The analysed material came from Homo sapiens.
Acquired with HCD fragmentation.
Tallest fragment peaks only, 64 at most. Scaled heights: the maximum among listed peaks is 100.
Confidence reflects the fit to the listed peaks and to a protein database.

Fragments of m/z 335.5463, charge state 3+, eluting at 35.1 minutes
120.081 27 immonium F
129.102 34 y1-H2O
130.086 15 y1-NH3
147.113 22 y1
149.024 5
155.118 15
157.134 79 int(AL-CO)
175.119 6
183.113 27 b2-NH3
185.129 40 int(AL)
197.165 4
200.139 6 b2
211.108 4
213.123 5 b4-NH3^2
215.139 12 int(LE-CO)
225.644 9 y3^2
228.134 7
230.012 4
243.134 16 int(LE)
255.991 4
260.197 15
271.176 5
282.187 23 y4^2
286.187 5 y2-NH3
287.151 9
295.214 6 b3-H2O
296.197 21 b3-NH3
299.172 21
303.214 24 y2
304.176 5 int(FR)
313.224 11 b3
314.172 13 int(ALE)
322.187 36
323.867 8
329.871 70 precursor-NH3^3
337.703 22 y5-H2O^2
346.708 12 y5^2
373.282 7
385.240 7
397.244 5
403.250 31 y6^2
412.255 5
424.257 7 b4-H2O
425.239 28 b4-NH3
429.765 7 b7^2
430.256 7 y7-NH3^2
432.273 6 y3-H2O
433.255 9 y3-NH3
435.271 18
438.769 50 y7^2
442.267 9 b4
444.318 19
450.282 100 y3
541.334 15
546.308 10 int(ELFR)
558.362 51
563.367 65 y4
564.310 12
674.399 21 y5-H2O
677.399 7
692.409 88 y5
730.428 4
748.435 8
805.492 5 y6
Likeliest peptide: KALELFRK - high, 99%
PTMs: none
Monoisotopic mass: 1003.6179 Da
Mass error: -0.8 ppm
Explained intensity: 76%
Bonds covered: 7 of 7
Residues the ladder does not order: none